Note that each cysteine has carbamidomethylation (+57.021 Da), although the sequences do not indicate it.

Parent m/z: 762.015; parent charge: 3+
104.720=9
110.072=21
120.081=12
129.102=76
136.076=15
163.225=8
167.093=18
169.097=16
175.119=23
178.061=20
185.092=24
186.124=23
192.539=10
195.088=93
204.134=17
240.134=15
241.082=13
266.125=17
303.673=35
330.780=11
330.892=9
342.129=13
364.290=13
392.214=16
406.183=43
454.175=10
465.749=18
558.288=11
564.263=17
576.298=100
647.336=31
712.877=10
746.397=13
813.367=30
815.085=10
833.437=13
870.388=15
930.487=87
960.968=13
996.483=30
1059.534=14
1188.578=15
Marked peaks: 204.13 = y2, 392.21 = y4, 576.30 = y6, 647.34 = y7, 746.40 = y8, 833.44 = y9, 930.49 = y10, 465.75 = y10++, 1059.53 = y11, 1188.58 = y12, 195.09 = b2, 266.13 = b3, 129.10 = y1-H2O, 186.12 = y2-H2O, 558.29 = y6-H2O, 960.97 = y19-H3PO4++, 996.48 = y20-H3PO4++, 406.18 = b5-H3PO4, 813.37 = b8-H3PO4, 870.39 = b9-H3PO4, 564.26 = b11-H3PO4++, 167.09 = a2, 169.10 = AP internal, 185.09 = PS internal, 110.07 = immonium H, 120.08 = immonium F, 136.08 = immonium Y
Leading candidate: GHAS(+79.97)APYFGKEEPSVAPSSTGK, probability 99%
Modifications: phosphorylation on S4 | Formula: C97H147N26O36P | Theoretical neutral mass: 2283.0209 Da | Bond coverage: 11 of 21 | Source protein: NADH dehydrogenase [ubiquinone] 1 alpha subcomplex assembly factor 2 (NDUFAF2, Q8N183) | Order not shown by the fragments: G1-H2, S4-K10, P17-S18, S19-T20, G21-K22

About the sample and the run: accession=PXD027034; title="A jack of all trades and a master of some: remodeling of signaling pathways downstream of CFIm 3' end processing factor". This one is from Homo sapiens. Recorded for this sample: material: cultured cells (cell line). MS/MS acquired on Q Exactive HF.